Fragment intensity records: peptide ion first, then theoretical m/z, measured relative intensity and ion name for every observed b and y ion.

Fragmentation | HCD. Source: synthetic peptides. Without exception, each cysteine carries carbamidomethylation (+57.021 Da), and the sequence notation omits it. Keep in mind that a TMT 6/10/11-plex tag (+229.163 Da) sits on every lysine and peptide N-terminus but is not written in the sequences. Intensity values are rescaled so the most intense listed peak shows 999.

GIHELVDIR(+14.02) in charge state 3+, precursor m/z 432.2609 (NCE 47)
189.135 = 400 [y1] | 269.171 = 120 [b3^2] | 287.192 = 999 [b1]
302.219 = 729 [y2] | 333.692 = 50 [b4^2] | 400.276 = 869 [b2]
417.246 = 40 [y3] | 516.314 = 20 [y4] | 537.335 = 100 [b3]
629.398 = 10 [y5] | 666.377 = 10 [b4]

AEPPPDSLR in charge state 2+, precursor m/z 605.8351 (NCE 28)
375.235 = 799 [y3] | 430.250 = 999 [b2] | 781.420 = 599 [y7]
836.435 = 400 [b6]

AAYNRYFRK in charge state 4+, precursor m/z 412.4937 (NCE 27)
301.207 = 222 [b1] | 340.226 = 166 [y3^2] | 372.244 = 999 [b2]
376.276 = 333 [y1] | 403.230 = 278 [b5^2] | 421.758 = 444 [y4^2]
424.566 = 278 [b8^3] | 449.589 = 55 [y8^3] | 484.761 = 166 [b6^2]
535.308 = 222 [b3] | 558.295 = 111 [b7^2]

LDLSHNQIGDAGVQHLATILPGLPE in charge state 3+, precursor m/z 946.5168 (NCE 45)
148.060 = 40 [y1] | 245.113 = 999 [y2] | 343.254 = 90 [b1]
398.232 = 120 [b5^2] | 455.253 = 320 [b6^2] | 458.281 = 430 [b2]
512.271 = 20 [y5] | 519.282 = 500 [b7^2] | 571.365 = 170 [b3]
575.825 = 130 [b8^2] | 604.335 = 60 [b9^2] | 658.397 = 370 [b4]
661.849 = 290 [b10^2] | 697.367 = 120 [b11^2] | 725.878 = 340 [b12^2]
775.412 = 90 [b13^2] | 795.456 = 150 [b5] | 839.442 = 90 [b14^2]
907.971 = 20 [b15^2] | 909.499 = 140 [b6] | 1037.558 = 110 [b7]
1150.642 = 40 [b8] | 1207.663 = 10 [b9] | 1322.690 = 60 [b10]
1393.727 = 10 [b11] | 1450.749 = 30 [b12] | 1549.817 = 30 [b13]
1677.876 = 10 [b14]

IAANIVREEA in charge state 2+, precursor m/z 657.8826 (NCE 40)
343.254 = 380 [b1] | 348.140 = 30 [y3] | 414.291 = 210 [b2]
484.316 = 140 [b7^2] | 485.328 = 220 [b3] | 504.241 = 70 [y4]
548.837 = 60 [b8^2] | 599.371 = 999 [b4] | 603.310 = 80 [y5]
613.359 = 90 [b9^2] | 712.456 = 460 [b5] | 716.394 = 60 [y6]
811.524 = 140 [b6] | 830.437 = 90 [y7] | 901.474 = 200 [y8]
972.511 = 360 [y9]

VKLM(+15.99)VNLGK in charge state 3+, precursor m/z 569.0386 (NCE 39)
329.239 = 275 [b1] | 343.752 = 425 [b2^2] | 376.276 = 200 [y1]
400.294 = 699 [b3^2] | 433.297 = 999 [y2] | 473.812 = 400 [b4^2]
523.346 = 100 [b5^2] | 546.381 = 475 [y3] | 580.367 = 275 [b6^2]
636.909 = 50 [b7^2] | 660.424 = 500 [y4] | 665.420 = 25 [b8^2]
686.497 = 75 [b2] | 688.939 = 50 [y8^2] | 759.493 = 250 [y5]
799.581 = 75 [b3]

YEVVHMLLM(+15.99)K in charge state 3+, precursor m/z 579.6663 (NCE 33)
318.701 = 40 [y3^2] | 376.276 = 130 [y1] | 429.240 = 999 [b5^2]
440.764 = 30 [y5^2] | 494.760 = 470 [b6^2] | 509.293 = 60 [y6^2]
522.276 = 40 [b2] | 523.311 = 190 [y2] | 551.302 = 280 [b7^2]
607.844 = 80 [b8^2] | 621.345 = 110 [b3] | 636.395 = 200 [y3]
681.362 = 20 [b9^2] | 720.413 = 350 [b4] | 749.479 = 130 [y4]
857.472 = 60 [b5] | 880.520 = 50 [y5]

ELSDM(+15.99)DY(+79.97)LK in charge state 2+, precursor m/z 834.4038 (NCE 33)
359.213 = 759 [b1] | 376.276 = 629 [y1] | 472.297 = 450 [b2]
489.360 = 150 [y2] | 559.329 = 250 [b3] | 674.356 = 999 [b4]
732.389 = 529 [y3] | 847.416 = 170 [y4] | 936.418 = 170 [b6]
994.452 = 140 [y5] | 1109.479 = 60 [y6] | 1179.448 = 60 [b7]
1196.511 = 90 [y7] | 1292.532 = 70 [b8] | 1309.595 = 50 [y8]

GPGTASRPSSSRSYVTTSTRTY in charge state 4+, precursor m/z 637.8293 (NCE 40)
182.081 = 290 [y1] | 283.129 = 260 [y2] | 287.192 = 260 [b1]
428.746 = 709 [b7^2] | 439.230 = 50 [y3] | 441.266 = 230 [b3]
457.583 = 310 [b12^3] | 486.593 = 80 [b13^3] | 520.788 = 40 [b9^2]
540.278 = 130 [y4] | 540.948 = 90 [b14^3] | 542.314 = 490 [b4]
564.304 = 120 [b10^2] | 573.971 = 130 [b15^3] | 607.653 = 80 [b16^3]
607.820 = 150 [b11^2] | 613.351 = 370 [b5] | 616.978 = 30 [y16^3]
627.310 = 999 [y5] | 641.336 = 190 [b17^3] | 645.989 = 30 [y17^3]
670.346 = 180 [b18^3] | 700.383 = 220 [b6] | 703.350 = 40 [y19^3]
704.029 = 150 [b19^3] | 711.355 = 80 [y12^2] | 728.357 = 400 [y6]
754.871 = 100 [y13^2] | 798.387 = 879 [y14^2] | 829.405 = 699 [y7]
846.913 = 989 [y15^2] | 928.473 = 200 [y8] | 1091.537 = 60 [y9]
1178.569 = 100 [y10]

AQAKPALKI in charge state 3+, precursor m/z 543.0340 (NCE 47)
132.102 = 20 [y1] | 301.207 = 739 [b1] | 429.266 = 989 [b2]
477.810 = 50 [b5^2] | 489.360 = 509 [y2] | 500.303 = 539 [b3]
513.329 = 280 [b6^2] | 564.399 = 60 [y6^2] | 569.871 = 120 [b7^2]
599.918 = 60 [y7^2] | 602.444 = 230 [y3] | 663.947 = 30 [y8^2]
770.534 = 999 [y5] | 857.561 = 80 [b4] | 954.614 = 30 [b5]
1025.651 = 30 [b6]

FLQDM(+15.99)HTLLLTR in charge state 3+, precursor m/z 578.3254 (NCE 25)
175.119 = 130 [y1] | 276.167 = 60 [y2] | 377.239 = 40 [b1]
389.251 = 140 [y3] | 427.266 = 280 [y7^2] | 490.323 = 90 [b2]
500.784 = 819 [y8^2] | 502.335 = 280 [y4] | 509.255 = 330 [b6^2]
558.298 = 70 [y9^2] | 559.779 = 519 [b7^2] | 615.419 = 609 [y5]
616.321 = 130 [b8^2] | 618.381 = 80 [b3] | 622.327 = 20 [y10^2]
672.863 = 170 [b9^2] | 678.869 = 10 [y11^2] | 716.466 = 699 [y6]
729.405 = 60 [b10^2] | 733.408 = 999 [b4] | 779.929 = 30 [b11^2]
853.525 = 170 [y7] | 880.444 = 250 [b5] | 1115.588 = 10 [y9]

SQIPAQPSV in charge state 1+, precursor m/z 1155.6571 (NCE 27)
205.118 = 10 [y2] | 302.171 = 40 [y3] | 317.202 = 20 [b1]
430.230 = 10 [y4] | 445.261 = 200 [b2] | 558.345 = 999 [b3]
598.320 = 270 [y6] | 655.398 = 20 [b4] | 711.404 = 40 [y7]
726.435 = 160 [b5] | 839.462 = 10 [y8] | 854.493 = 949 [b6]
951.546 = 10 [b7] | 1038.578 = 50 [b8]